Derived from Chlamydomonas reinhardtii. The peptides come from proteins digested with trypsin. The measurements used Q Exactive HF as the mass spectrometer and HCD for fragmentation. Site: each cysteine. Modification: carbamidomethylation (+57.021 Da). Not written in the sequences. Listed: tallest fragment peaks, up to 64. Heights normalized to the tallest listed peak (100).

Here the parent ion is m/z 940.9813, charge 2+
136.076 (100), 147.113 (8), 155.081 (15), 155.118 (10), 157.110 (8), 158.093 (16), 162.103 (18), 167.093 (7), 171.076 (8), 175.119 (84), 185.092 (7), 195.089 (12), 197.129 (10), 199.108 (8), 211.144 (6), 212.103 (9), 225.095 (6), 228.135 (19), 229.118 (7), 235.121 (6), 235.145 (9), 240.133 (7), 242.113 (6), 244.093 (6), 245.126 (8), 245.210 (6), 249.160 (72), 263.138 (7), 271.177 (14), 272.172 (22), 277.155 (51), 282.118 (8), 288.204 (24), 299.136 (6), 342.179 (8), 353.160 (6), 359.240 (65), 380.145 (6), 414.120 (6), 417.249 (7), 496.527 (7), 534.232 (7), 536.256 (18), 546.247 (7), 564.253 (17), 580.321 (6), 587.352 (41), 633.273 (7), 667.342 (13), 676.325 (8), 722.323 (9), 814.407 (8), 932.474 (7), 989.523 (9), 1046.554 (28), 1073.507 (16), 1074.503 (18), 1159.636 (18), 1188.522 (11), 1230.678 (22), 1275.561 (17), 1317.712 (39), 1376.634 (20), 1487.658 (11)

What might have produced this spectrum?
1) PGSGAGHSALGSTVDLDALR - 99%

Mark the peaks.
155.081: b2, 157.110: y1-H2O, 158.093: y1-NH3, 167.093: int. GH-CO, 175.119: y1, 195.089: int. GH, 229.118: int. DL, 242.113: b3, 271.177: y2-NH3, 282.118: int. GHS, 288.204: y2, 299.136: b4, 353.160: int. AGHS, 359.240: y3, 536.256: a7, 546.247: b7-H2O, 564.253: b7, 580.321: y11++, 587.352: y5, 633.273: b8-H2O, 722.323: b9, 932.474: precursor-NH3++, 989.523: y9, 1046.554: y10, 1159.636: y11, 1230.678: y12, 1317.712: y13

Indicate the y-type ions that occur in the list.
y1, y2, y3, y5, y9, y10, y11, y12 and y13.

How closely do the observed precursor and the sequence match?
Theoretical m/z = 940.9767, thus error = +4.9 ppm.